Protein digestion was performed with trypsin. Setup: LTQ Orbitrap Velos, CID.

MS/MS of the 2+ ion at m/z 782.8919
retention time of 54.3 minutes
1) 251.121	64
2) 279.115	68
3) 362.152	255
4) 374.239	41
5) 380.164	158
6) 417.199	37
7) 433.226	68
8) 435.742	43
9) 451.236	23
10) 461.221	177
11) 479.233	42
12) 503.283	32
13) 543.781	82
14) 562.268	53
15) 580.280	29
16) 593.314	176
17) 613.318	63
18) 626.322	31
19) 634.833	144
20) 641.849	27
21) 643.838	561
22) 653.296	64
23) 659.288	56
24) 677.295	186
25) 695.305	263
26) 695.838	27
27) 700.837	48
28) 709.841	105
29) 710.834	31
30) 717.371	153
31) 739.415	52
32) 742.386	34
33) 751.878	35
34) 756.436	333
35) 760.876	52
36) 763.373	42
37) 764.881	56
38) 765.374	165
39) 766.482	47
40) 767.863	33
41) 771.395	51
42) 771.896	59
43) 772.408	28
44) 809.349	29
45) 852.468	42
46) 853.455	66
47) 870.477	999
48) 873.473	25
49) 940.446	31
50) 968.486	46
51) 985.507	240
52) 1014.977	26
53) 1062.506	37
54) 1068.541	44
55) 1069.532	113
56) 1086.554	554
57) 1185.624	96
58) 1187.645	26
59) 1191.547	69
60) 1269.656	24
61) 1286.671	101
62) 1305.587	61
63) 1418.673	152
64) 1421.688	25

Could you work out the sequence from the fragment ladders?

A precursor at m/z 782.8919 with charge 2+ means a neutral mass of 1563.769 Da.

y ladder from the C-terminus, baseline water + proton = 19.018:
y 374.239: +355.221 = an unread stretch
y 503.283: +129.044 = E
y 756.436: +253.153 = possibly P + R
y 870.477: +114.041 = N
y 985.507: +115.030 = D
y 1086.554: +101.047 = T
y 1185.624: +99.070 = V
y 1286.671: +101.047 = T
How far from the last y ion to MH+? 278.11 = possibly D + Y, or F + M

The b-ion series, read from the N-terminus, with a start of 1.007 (one proton):
b2 279.115: +278.108 = possibly D + Y, or F + M
b3 380.164: +101.049 = T
b4 479.233: +99.069 = V
b5 580.280: +101.047 = T
b6 695.305: +115.025 = D
b7 809.349: +114.044 = N
b9 1062.506: +253.157 = possibly P + R
b10 1191.547: +129.041 = E
b11 1305.587: +114.040 = N
b12 1418.673: +113.086 = L/I
Taking water and the last b ion from MH+ leaves 128.09 = K

So far the sequence reads (278.108 Da)TVTDN(253.157 Da)ENLK, with masses in place of the unread parts. L = Leu or Ile.

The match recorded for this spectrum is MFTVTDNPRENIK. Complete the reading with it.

- MF: calculated 278.109, observed 278.108
- PR: calculated 253.154, observed 253.157
Whole peptide: calculated 1563.772 Da, measured 1563.769.

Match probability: 99%
Matched peaks:
a2: 251.121
b2: 279.115
b3-H2O: 362.152
y3: 374.239
b3: 380.164
internal TVTD: 417.199
y7²⁺: 435.742
a4: 451.236
b4-H2O: 461.221
b4: 479.233
y4: 503.283
y9²⁺: 543.781
b5-H2O: 562.268
b5: 580.280
y10²⁺: 593.314
y11-H2O²⁺: 634.833
y11²⁺: 643.838
b11²⁺: 653.296
b6-H2O: 677.295
b6: 695.305
b12-H2O²⁺: 700.837
b12²⁺: 709.841
y12²⁺: 717.371
y6-NH3: 739.415
y6: 756.436
b7: 809.349
y7-H2O: 852.468
y7-NH3: 853.455
y7: 870.477
y8-NH3: 968.486
y8: 985.507
b9: 1062.506
y9-H2O: 1068.541
y9-NH3: 1069.532
y9: 1086.554
y10: 1185.624
b10: 1191.547
y11: 1286.671
b11: 1305.587
b12: 1418.673